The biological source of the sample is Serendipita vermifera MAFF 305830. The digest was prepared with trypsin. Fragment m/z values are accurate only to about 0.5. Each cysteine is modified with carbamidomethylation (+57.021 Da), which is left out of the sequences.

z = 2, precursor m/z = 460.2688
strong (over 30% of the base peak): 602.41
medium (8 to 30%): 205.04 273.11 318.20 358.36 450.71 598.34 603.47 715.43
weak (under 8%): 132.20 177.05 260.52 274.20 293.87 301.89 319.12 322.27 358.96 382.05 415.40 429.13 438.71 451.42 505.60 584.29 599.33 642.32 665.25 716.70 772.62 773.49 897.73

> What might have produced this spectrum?
FGLPTGSIK 0.99

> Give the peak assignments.
b2 at 205.04, y6(2+) at 301.89, b3 at 318.20, y7(2+) at 358.36, parent-H2O(2+) at 451.42, y6 at 602.41, y6 M+1 at 603.47, y7 at 715.43, y8 at 772.62